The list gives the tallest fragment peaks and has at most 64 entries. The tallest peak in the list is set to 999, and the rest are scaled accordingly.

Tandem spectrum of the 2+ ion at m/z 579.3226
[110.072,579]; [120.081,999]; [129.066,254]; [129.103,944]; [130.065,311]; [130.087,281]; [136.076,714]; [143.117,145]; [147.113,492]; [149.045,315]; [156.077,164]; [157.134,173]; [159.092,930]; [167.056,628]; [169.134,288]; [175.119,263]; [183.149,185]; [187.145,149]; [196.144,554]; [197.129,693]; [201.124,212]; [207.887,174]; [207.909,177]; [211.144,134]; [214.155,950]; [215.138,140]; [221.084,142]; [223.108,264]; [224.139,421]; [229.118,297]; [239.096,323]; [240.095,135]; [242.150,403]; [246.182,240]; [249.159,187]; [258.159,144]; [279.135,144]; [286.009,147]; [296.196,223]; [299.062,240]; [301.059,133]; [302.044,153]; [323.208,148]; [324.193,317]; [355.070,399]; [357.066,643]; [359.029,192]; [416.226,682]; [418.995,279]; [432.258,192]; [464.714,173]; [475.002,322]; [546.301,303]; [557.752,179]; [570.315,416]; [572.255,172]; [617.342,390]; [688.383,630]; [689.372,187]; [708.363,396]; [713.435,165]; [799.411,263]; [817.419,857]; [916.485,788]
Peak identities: y1 (147.113), y2 (246.182), y3 (432.258), y4 (546.301), y5 (617.342), y6 (688.383), y7 (817.419), y8 (916.485), b2 (242.150), y1-H2O (129.103), y1-NH3 (130.087), y7-H2O (799.411), b2-H2O (224.139), b3-H2O (323.208), b3-NH3 (324.193), b7-H2O (708.363), a2 (214.155), precursor-H2O++ (570.315), Imm-W (159.092)
Plausible peptides:
1. QLVEAANWVK - 99%
PTMs: none
Monoisotopic mass: 1156.6241 Da
Precursor mass error: +5.7 ppm
Bonds covered: 8 of 9
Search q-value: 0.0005
Residues the ladder does not order: Q1-L2

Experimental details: Digested with trypsin. For these measurements the instrument was Q Exactive and fragmentation was done by HCD.